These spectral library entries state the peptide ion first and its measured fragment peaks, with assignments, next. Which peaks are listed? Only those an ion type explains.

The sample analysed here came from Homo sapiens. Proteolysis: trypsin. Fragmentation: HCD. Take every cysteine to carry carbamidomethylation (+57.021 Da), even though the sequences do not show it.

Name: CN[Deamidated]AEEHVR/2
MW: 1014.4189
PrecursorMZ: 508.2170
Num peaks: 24
110.071 10 immonium H
158.093 10 y1-NH3
175.119 49 y1
248.070 10 a2
258.055 21 b2-H2O
259.039 21 b2-NH3
267.109 7 internal-EH
274.188 32 y2
276.065 58 b2
326.165 8 y5-H2O^2+
329.092 8 b3-H2O
330.076 9 b3-NH3
347.103 14 b3
370.688 16 y6^2+
394.220 9 y3-NH3
411.247 65 y3
499.704 19 precursor-NH3^2+
522.279 12 y4-H2O
540.290 90 y4
651.322 14 y5-H2O
669.333 78 y5
723.344 7 y6-NH3
740.370 100 y6
837.387 10 y7-H2O
Estimated probability: 0.99